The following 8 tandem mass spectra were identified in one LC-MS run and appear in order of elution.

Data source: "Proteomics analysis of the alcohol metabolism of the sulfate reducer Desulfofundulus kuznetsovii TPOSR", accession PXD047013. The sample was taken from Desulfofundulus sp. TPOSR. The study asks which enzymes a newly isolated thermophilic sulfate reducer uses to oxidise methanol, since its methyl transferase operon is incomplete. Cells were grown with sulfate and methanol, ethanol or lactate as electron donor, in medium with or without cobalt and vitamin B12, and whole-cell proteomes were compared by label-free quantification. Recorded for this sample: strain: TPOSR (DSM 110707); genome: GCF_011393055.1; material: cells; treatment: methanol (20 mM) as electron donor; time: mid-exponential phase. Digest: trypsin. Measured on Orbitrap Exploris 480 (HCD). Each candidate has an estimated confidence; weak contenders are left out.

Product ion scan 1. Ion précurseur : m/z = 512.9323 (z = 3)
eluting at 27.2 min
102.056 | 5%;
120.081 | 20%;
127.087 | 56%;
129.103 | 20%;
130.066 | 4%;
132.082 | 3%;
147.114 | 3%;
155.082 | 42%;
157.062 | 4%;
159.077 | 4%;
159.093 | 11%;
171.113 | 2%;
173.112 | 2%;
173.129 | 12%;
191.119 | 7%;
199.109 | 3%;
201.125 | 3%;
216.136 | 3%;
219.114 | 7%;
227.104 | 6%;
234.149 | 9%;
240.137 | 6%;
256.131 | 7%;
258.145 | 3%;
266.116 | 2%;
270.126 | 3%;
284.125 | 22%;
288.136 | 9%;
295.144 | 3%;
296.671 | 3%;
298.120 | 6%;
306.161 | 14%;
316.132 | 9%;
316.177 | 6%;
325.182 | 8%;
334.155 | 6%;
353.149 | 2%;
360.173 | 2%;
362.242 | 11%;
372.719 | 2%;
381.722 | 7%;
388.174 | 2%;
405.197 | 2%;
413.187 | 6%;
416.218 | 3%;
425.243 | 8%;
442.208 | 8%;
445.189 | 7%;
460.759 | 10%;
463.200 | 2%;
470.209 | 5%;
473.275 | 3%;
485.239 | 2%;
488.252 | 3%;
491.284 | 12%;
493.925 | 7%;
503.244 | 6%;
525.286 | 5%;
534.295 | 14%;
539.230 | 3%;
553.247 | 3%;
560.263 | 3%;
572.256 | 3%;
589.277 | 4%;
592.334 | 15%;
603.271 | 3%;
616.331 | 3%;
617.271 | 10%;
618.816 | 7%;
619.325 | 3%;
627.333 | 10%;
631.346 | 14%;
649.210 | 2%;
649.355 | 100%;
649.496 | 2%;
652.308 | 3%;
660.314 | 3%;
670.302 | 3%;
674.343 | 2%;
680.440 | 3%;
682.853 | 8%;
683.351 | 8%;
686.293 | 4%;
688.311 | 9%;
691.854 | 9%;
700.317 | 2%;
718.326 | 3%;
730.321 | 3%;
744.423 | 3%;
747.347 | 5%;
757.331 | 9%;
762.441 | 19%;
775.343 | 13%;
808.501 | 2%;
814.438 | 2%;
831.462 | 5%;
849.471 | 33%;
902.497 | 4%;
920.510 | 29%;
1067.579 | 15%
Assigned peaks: y1 (147.114); y2 (234.149); y3 (362.242); y4 (491.284); y5 (592.334); y5(2+) (296.671); y6 (649.355); y6(2+) (325.182); y7 (762.441); y7(2+) (381.722); y8 (849.471); y8(2+) (425.243); y9 (920.510); y9(2+) (460.759); y10 (1067.579); y10(2+) (534.295); y11(2+) (627.333); y12(2+) (691.854); y13(3+) (493.925); b2 (155.082); b3 (284.125); b4 (470.209); b5 (617.271); b6 (688.311); b7 (775.343); y1-18 (129.103); y2-18 (216.136); y3-17(2+) (173.112); y4-18 (473.275); y6-18 (631.346); y6-18(2+) (316.177); y7-18 (744.423); y7-18(2+) (372.719); y8-18 (831.462); y9-18 (902.497); y10-18(2+) (525.286); y11-17(2+) (618.816); y12-18(2+) (682.853); b3-18 (266.116); b6-18 (670.302); b7-18 (757.331); a2 (127.087); a3 (256.131); a4 (442.208); a5 (589.277); a6 (660.314); a7 (747.347); int(AS) (159.077); int(IG) (171.113); int(SI-28) (173.129); int(FA-28) (191.119); int(PE-28) (199.109); int(SI) (201.125); int(FA) (219.114); int(PE) (227.104); int(EK-18) (240.137); int(EK) (258.145); int(EW-28) (288.136); int(EW-18) (298.120); int(WF-28) (306.161); int(EW) (316.132); int(WF) (334.155); int(WFA) (405.197); int(PEW) (413.187); int(GTEK) (416.218); int(EWF-18) (445.189); int(EWF) (463.200); int(PEWFAS) (718.326); E immonium (102.056); F immonium (120.081); W immonium (159.093); y12-18(2+)+i (683.351)
Peptide call: GPEWFASIGTEKSK
Chance of being right: 99%
Next best: nothing close

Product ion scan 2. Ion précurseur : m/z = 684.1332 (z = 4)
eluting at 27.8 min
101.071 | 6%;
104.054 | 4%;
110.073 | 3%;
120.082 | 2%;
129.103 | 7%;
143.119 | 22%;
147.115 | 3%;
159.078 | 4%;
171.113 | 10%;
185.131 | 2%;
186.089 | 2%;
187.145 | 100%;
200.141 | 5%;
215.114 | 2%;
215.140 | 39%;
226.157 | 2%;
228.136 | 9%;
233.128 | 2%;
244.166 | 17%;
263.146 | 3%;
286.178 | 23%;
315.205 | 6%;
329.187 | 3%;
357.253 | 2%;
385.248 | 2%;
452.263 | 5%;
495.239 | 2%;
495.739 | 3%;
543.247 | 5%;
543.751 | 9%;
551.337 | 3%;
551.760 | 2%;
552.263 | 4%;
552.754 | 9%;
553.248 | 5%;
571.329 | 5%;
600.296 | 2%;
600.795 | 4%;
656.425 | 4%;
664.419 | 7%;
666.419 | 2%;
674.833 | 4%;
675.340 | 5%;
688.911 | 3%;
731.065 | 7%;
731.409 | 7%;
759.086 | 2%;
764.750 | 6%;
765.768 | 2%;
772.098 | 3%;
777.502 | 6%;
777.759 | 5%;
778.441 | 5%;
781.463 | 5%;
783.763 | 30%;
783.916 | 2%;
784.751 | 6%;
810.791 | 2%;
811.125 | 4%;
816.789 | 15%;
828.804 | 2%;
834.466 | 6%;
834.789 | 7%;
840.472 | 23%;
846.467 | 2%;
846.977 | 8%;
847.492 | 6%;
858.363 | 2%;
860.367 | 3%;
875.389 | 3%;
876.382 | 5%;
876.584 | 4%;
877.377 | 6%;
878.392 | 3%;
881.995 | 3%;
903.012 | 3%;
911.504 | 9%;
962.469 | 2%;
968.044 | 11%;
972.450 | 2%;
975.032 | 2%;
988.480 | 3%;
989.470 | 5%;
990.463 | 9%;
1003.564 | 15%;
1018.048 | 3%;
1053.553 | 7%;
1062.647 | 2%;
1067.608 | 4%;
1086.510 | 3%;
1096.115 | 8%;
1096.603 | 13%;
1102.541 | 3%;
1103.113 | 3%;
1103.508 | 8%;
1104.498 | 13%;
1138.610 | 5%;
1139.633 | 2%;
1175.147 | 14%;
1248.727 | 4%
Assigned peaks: y1 (147.115); y2 (244.166); y3 (315.205); y4 (452.263); y5 (551.337); y6 (664.419); y7 (777.502); y8 (876.584); y10 (1062.647); y12 (1248.727); y13(2+) (688.911); y15(2+) (781.463); y16(2+) (846.977); y17(2+) (911.504); y18(2+) (968.044); y19(2+) (1003.564); y20(2+) (1067.608); y21(2+) (1096.115); y21(3+) (731.065); y22(3+) (764.750); y23(2+) (1175.147); y23(3+) (783.763); y24(3+) (816.789); y25(3+) (840.472); b2 (215.140); b3 (286.178); b4 (385.248); y1-18 (129.103); y2-18 (226.157); a2 (187.145); a4 (357.253); int(AV-28) (143.119); int(GT) (159.078); int(AV) (171.113); int(IA) (185.131); int(GQ) (186.089); int(AVG) (228.136); int(AVGT) (329.187); Q immonium (101.071); M immonium (104.054); H immonium (110.073)
Peptide call: TIAVGTGQALEMGKKGEADVLLVHAPK
Chance of being right: 99%
Next best: nothing close

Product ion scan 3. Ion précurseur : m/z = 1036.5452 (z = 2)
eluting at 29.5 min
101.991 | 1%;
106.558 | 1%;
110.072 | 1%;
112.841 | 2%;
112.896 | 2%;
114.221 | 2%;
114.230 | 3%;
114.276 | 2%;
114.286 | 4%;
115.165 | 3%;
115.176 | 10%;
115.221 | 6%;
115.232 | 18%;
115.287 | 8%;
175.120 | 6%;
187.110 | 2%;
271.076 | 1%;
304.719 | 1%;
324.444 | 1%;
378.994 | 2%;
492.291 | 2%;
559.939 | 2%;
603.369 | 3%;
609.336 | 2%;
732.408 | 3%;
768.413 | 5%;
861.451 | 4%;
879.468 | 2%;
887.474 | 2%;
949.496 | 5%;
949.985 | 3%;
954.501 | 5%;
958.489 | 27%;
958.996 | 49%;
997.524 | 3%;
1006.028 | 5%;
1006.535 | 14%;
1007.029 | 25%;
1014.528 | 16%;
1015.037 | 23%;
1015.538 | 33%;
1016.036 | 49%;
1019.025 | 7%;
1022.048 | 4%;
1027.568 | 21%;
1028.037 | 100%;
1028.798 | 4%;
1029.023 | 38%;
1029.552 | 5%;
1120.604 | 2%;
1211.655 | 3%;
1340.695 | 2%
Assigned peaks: y1 (175.120); y6 (768.413); y7 (954.501); y9 (1211.655); y10 (1340.695); b2 (187.110); b5 (603.369); b6 (732.408); b7 (861.451); b15(2+) (949.496); p-17(2+) (1028.037)
Peptide call: SVLFREETRWPGYYIR
Chance of being right: 90%
Next best: nothing close

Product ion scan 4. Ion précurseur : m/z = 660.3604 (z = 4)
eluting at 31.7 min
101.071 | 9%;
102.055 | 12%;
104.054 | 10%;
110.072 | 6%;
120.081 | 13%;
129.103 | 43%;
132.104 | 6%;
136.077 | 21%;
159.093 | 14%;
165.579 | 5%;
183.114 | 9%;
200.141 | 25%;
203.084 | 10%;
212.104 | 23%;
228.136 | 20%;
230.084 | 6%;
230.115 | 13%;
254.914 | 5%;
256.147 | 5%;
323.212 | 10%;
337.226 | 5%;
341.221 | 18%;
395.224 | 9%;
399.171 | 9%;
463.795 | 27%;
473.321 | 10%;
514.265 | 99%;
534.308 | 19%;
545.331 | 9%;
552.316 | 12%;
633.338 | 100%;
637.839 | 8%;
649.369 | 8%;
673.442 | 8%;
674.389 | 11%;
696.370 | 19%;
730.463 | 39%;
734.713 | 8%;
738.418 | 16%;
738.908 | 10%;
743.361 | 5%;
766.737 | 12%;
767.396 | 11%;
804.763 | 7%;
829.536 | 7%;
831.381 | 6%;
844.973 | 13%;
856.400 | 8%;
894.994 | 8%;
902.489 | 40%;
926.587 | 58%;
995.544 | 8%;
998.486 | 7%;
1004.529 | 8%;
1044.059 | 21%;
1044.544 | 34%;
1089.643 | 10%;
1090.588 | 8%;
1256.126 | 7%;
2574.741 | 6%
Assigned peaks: y4 (473.321); y6 (673.442); y6(2+) (337.226); y7 (730.463); y8 (829.536); y9 (926.587); y9(2+) (463.795); y10 (1089.643); y10(2+) (545.331); y13(2+) (738.418); y15(2+) (844.973); y16(2+) (902.489); y17(2+) (995.544); y18(2+) (1044.059); y18(3+) (696.370); y20(3+) (766.737); b2 (228.136); b3 (341.221); b5 (552.316); b6 (649.369); y1-18 (129.103); b3-18 (323.212); b5-18 (534.308); a1 (101.071); a2 (200.141); int(PN) (212.104); int(PWD) (399.171); E immonium (102.055); Y immonium (136.077); W immonium (159.093)
Peptide call: QVLPNPWDNVEEKYPVGSIVRAK
Chance of being right: 99%
Next best: nothing close

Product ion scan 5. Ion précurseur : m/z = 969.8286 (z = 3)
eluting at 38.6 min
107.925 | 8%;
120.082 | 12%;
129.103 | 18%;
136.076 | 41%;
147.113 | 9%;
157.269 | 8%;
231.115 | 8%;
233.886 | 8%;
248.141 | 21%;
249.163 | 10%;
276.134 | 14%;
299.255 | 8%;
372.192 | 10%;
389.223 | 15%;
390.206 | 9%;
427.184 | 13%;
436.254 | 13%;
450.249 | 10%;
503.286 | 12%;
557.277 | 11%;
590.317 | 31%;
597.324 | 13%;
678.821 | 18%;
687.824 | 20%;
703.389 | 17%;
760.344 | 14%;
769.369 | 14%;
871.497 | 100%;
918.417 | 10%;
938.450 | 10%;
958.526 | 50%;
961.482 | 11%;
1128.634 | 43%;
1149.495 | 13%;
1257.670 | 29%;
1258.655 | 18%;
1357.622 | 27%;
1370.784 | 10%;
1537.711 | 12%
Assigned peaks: y1 (147.113); y3 (390.206); y4 (503.286); y5 (590.317); y8 (871.497); y8(2+) (436.254); y9 (958.526); y11 (1128.634); y12 (1257.670); b2 (276.134); b3 (389.223); b12(2+) (687.824); b13 (1537.711); b13(2+) (769.369); y1-18 (129.103); b3-17 (372.192); b5-17 (557.277); b12-17 (1357.622); b12-18(2+) (678.821); b13-18(2+) (760.344); a2 (248.141); int(PDVD) (427.184); int(PAISID) (597.324); F immonium (120.082); Y immonium (136.076)
Peptide call: QFLGQMDKPDVDYIEGLSPAISIDQK
Chance of being right: 90%
Next best: nothing close

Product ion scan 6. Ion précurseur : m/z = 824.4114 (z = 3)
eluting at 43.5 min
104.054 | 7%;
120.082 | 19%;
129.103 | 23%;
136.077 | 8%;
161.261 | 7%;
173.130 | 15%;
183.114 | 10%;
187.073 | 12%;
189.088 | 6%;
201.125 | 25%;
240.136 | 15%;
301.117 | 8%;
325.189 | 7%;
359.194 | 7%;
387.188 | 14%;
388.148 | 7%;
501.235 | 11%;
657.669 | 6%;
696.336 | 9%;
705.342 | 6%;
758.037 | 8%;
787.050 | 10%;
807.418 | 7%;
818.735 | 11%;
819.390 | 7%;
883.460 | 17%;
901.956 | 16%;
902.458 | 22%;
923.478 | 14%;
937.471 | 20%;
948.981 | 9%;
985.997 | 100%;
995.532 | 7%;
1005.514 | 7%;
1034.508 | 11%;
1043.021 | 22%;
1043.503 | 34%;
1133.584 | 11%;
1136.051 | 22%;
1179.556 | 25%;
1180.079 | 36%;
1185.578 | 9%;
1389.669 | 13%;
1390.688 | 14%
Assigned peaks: y8 (923.478); y10 (1185.578); y12 (1389.669); y16(2+) (901.956); y17(2+) (937.471); y18(2+) (985.997); y19(2+) (1043.021); y21(2+) (1136.051); y22(2+) (1179.556); b2 (201.125); b4 (387.188); b5 (501.235); y19-17(2+) (1034.508); b2-18 (183.114); b3-18 (240.136); a2 (173.130); a4 (359.194); p-17(3+) (818.735); int(GE) (187.073); int(GEN) (301.117); int(PAGV) (325.189); int(SGEN) (388.148); M immonium (104.054); F immonium (120.082); y16(2+)+i (902.458)
Peptide call: LSGENPAGVEKGFFDKVRDAFMG
Chance of being right: 90%
Next best: nothing close

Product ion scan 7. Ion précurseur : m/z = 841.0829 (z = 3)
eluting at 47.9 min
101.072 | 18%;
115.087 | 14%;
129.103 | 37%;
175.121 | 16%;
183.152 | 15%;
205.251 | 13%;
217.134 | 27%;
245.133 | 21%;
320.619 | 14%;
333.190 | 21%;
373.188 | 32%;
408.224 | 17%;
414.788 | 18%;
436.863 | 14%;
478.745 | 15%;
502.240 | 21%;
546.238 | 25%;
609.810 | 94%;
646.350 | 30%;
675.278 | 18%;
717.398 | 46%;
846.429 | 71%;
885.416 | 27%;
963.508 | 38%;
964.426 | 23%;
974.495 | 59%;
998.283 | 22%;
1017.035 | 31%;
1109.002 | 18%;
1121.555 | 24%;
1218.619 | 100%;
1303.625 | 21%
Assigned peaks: y1 (175.121); y3 (333.190); y6 (646.350); y7 (717.398); y8 (846.429); y9 (974.495); y10 (1121.555); y11 (1218.619); y11(2+) (609.810); b8 (964.426); b11 (1303.625); y9-18(2+) (478.745); int(PFQ) (373.188); int(PWFD) (546.238); int(PWFDE) (675.278); Q immonium (101.072)
Peptide call: MVSTPWFDEPIPFQEAAEIGTR
Chance of being right: 90%
Next best: nothing close

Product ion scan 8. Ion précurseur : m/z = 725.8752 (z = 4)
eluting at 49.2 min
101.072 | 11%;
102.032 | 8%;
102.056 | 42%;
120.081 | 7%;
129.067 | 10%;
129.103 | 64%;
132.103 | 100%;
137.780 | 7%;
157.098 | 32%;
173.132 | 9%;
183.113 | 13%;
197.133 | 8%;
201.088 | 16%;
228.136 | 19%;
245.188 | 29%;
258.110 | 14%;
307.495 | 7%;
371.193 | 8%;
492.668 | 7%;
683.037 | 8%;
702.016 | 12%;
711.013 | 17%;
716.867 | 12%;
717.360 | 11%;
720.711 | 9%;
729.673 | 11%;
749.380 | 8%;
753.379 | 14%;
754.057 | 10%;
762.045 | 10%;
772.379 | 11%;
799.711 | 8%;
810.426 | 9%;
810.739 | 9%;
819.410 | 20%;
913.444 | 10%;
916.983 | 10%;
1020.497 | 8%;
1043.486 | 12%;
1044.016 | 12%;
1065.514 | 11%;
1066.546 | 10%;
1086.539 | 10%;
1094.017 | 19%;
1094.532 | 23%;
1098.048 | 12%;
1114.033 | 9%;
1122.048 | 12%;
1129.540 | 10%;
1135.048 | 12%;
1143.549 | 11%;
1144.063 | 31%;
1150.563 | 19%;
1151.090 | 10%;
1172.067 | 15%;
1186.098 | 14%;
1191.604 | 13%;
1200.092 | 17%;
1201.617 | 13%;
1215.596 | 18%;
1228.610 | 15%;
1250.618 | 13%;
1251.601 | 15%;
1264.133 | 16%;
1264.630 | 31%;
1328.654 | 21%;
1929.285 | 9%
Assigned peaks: y1 (132.103); y2 (245.188); b2 (157.098); b3 (228.136); b16(2+) (913.444); b18(2+) (1043.486); b19(2+) (1094.017); b19(3+) (729.673); b20(2+) (1143.549); b21(2+) (1200.092); b22(2+) (1228.610); b22(3+) (819.410); b23(2+) (1264.133); b24(2+) (1328.654); b20-17(2+) (1135.048); b21-17(2+) (1191.604); a2 (129.103); int(GA) (129.067); int(EA) (201.088); int(GAE) (258.110); int(LGAE) (371.193); Q immonium (101.072); E immonium (102.056); F immonium (120.081); b23(2+)+i (1264.630)
Peptide call: GVASFDEEAHRWALKQMETVLGAEII
Chance of being right: 90%
Next best: nothing close